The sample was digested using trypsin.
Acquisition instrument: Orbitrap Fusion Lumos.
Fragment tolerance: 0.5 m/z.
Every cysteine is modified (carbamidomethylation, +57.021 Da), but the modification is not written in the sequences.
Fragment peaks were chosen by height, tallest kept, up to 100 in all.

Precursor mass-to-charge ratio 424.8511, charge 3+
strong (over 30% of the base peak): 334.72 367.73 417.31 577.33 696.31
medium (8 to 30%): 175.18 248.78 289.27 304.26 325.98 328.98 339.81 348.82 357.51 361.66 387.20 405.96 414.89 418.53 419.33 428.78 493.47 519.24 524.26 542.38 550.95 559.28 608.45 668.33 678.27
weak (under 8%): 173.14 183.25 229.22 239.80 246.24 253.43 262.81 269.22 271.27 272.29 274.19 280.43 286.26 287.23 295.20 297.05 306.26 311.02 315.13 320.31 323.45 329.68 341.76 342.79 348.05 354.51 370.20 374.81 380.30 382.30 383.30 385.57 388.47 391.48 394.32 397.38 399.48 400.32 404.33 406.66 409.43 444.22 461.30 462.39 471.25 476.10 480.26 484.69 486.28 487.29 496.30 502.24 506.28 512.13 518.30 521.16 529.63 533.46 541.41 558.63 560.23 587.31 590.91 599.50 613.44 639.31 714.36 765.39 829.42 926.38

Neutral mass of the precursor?
1271.531 Da = 3 × (m/z − 1.00728).

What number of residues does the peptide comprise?
Residues: 10.

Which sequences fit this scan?
GDDRDHCLER (0.99)

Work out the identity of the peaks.
173.14 [b2], 175.18 [y1], 287.23 [y2-NH3], 289.27 [y4++], 304.26 [y2], 339.81 [b6-H2O++], 348.82 [b6++ or y5-H2O++], 367.73 [y8+++], 417.31 [y3], 428.78 [b7++], 444.22 [b4], 493.47 [y7++], 550.95 [y8++], 559.28 [b5], 560.23 [b5 13C], 577.33 [y4], 608.45 [y9++], 678.27 [b6-H2O], 696.31 [b6], 714.36 [y5], 829.42 [y6]